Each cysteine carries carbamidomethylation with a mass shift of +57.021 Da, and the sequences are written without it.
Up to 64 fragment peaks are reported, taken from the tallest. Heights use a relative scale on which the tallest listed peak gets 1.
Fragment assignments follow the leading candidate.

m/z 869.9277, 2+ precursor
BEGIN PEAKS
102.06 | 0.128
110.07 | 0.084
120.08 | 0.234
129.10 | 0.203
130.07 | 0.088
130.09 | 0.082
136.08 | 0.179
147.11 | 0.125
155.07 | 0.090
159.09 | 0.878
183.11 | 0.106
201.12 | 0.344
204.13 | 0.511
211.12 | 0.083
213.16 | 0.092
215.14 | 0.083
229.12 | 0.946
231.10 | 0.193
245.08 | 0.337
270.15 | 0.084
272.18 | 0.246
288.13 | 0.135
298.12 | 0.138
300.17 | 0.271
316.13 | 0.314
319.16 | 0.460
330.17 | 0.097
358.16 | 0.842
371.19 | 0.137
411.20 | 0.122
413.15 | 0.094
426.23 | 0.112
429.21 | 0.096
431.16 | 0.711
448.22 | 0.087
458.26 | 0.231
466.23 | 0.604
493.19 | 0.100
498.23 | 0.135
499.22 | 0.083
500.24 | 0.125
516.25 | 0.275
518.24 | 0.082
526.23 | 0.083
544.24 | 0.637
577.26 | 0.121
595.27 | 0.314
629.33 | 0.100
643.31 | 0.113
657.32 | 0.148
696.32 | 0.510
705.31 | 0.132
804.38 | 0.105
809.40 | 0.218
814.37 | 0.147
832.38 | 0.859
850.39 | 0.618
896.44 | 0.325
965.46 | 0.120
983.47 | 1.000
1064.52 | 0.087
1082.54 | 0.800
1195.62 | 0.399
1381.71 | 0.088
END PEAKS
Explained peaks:
- y1+ +K, 147.11
- y2+ +G, 204.13
- y3+ +D, 319.16
- y4+ +F, 466.23
- y5+ +E, 595.27
- y6+ +T, 696.32
- y7+ +L, 809.40
- y8+ +S, 896.44
- y9+ +S, 983.47
- y10+ +V, 1082.54
- y11+ +L, 1195.62
- y12+ +W, 1381.71
- b2+ +ID, 229.12
- b3+ +E, 358.16
- b4+ +W, 544.24
- b5+ +L, 657.32
- y1-H2O+, 129.10
- y1-NH3+, 130.09
- y4-H2O+, 448.22
- y5-H2O+, 577.26
- y9-H2O+, 965.46
- y10-H2O+, 1064.52
- y14-H2O++, 804.38
- b4-H2O+, 526.23
- a2+, 201.12
- a3+, 330.17
- a4+, 516.25
- a5+, 629.33
- internal LV, 213.16
- internal LT, 215.14
- internal TE, 231.10
- internal DE, 245.08
- internal WL-CO, 272.18
- internal EW-CO, 288.13
- internal EW-H2O, 298.12
- internal WL, 300.17
- internal EW, 316.13
- internal EWL-H2O, 411.20
- internal DEW-H2O, 413.15
- internal EWL, 429.21
- internal DEW, 431.16
- internal TEFD, 493.19
- Imm-E, 102.06
- Imm-F, 120.08
- Imm-W, 159.09
Peptide call: IDEWLVSSLTEFDGK
Estimated confidence: 99%
Modified residues: none
Elemental formula: C79H119N17O27
Theoretical neutral mass: 1737.8461 Da
Error: -3.0 ppm
Matched intensity: 80%
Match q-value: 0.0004
Source protein: Chaperone protein HtpG (htpG, A0A177NBE1)
Observed mass: 1737.841 Da
Residues the ladder does not order: I1-D2

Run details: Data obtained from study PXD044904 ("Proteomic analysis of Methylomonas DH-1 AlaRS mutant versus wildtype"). The sample was prepared from Methylomonas sp. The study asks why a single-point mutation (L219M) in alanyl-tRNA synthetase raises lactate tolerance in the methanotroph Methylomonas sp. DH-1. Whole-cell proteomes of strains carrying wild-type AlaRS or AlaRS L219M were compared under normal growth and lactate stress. Digest: trypsin. Mass spectrometer Q Exactive Plus, fragmentation HCD.